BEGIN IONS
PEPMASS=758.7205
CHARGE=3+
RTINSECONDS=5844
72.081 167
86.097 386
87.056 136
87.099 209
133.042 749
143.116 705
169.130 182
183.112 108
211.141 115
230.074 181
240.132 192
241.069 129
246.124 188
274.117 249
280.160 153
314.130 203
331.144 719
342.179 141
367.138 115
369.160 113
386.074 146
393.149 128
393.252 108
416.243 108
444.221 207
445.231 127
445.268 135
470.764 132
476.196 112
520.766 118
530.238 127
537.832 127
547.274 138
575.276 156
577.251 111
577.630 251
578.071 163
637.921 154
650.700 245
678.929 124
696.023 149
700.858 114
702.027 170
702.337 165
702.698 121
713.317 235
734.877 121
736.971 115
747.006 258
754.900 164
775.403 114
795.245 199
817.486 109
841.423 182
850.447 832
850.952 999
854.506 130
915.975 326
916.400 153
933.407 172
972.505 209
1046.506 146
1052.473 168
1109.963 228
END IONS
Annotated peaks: 86.097 [Imm-L/I] | 133.042 [Imm-C(cam)] | 143.116 [a(2)] | 331.144 [b(3)] | 444.221 [b(4)] | 547.274 [a(5)] | 575.276 [b(5)] | 841.423 [y(16)-H2O++] | 850.447 [y(16)++] | 850.952 [y(16)++ isotope] | 915.975 [y(17)++] | 916.400 [y(8)-NH3] | 933.407 [y(8)] | 972.505 [y(18)++] | 1046.506 [y(9)]
ID: GLC[Carbamidomethyl]LMPISLATAISTATC[Carbamidomethyl]HTR
Certainty: very likely, 90%
Elemental formula: C95H164N28O30S3
Share of listed intensity explained: 45%
Neutral mass: 2273.140 Da

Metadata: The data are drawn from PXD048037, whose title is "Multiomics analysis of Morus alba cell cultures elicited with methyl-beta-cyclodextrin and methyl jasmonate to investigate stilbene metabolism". The sample was obtained from Morus alba. Digest: trypsin. The measurements used 6550 iFunnel Q-TOF LC/MS as the mass spectrometer and CID for fragmentation.